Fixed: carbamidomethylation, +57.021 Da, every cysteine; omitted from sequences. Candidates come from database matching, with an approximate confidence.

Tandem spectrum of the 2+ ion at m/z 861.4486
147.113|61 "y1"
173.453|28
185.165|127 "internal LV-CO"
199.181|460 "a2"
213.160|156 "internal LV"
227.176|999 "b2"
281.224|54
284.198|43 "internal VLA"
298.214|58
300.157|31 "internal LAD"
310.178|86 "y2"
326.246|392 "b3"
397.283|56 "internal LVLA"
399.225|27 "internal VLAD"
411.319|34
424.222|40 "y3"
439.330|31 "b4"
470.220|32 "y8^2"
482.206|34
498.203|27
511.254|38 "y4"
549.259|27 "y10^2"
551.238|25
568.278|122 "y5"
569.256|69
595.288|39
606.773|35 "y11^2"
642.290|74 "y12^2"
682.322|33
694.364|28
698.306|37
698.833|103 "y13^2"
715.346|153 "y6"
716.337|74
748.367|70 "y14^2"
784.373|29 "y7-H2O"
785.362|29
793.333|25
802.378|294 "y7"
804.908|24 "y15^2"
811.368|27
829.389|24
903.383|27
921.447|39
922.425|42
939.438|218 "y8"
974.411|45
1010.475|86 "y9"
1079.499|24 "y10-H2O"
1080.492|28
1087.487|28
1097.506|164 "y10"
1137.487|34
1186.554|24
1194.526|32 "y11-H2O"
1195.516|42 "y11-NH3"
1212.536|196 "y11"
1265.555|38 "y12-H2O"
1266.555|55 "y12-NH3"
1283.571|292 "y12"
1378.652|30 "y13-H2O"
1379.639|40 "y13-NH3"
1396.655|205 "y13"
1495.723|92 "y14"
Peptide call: ILVLADSAHSFGSNYK
Est. probability: 0.99
Mass error: +2.4 ppm
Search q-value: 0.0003
Source protein: DegT/DnrJ/EryC1/StrS aminotransferase family protein (HMPREF0397_1958, D5RFH3)
Location: 172-187
Neutral mass: 1720.883 Da
Order not fixed by the main ion series: none

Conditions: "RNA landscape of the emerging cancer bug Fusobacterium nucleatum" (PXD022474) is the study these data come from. The sample is from Fusobacterium nucleatum subsp. nucleatum ATCC 23726. Sample details: strain: ATCC 23726. Proteins were proteolysed with trypsin. These are HCD spectra acquired on Orbitrap Fusion.